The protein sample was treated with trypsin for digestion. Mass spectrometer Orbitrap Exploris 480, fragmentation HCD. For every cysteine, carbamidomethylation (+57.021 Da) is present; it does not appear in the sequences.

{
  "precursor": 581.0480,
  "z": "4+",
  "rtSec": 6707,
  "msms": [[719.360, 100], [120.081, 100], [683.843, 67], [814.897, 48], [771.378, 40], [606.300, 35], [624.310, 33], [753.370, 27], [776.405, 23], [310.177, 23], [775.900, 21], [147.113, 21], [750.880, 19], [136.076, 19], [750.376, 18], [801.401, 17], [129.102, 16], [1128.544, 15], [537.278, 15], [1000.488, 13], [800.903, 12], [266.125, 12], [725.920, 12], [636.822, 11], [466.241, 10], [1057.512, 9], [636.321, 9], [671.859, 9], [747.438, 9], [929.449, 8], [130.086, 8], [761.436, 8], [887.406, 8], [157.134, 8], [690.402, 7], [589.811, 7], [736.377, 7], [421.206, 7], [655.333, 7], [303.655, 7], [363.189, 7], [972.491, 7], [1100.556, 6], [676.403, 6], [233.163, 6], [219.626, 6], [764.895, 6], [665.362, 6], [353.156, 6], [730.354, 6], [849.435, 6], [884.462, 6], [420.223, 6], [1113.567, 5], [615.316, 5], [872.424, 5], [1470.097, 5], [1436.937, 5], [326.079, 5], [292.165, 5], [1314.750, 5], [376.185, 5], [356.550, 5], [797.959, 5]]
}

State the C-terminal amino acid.
Lysine, i.e. K.

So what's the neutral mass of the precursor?
In daltons, 2320.163, from (m/z − 1.00728) × 4.

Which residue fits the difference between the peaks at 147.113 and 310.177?
They sit 163.064 apart, and that matches tyrosine (Y) (residue mass 163.063).

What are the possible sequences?
HQSLASFLAGMLRDEGGLQYK
Est. probability: 0.99
Competing matches: n/a

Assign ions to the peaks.
imm F at 120.081, y1-H2O at 129.102, y1-NH3 at 130.086, imm Y at 136.076, y1 at 147.113, b2 at 266.125, y2-H2O at 292.165, b6-H2O++ at 303.655, y2 at 310.177, b3 at 353.156, y3-H2O at 420.223, y3-NH3 at 421.206, b4 at 466.241, b5 at 537.278, y10++ at 589.811, b6-H2O at 606.300, b6 at 624.310, y11++ at 655.333, y6 at 665.362, y12++ at 683.843, y13++ at 719.360, b7-H2O at 753.370, b7 at 771.378, y14++ at 775.900, y14++ 13C at 776.405, y15++ at 849.435, b8 at 884.462

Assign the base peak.
m/z 719.360 = y13++; the last 13 residues (AGMLRDEGGLQYK), charge 2+.

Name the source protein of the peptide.
Coatomer subunit gamma (LOC113493971, A0A7E5VHV3), residues 390 to 410.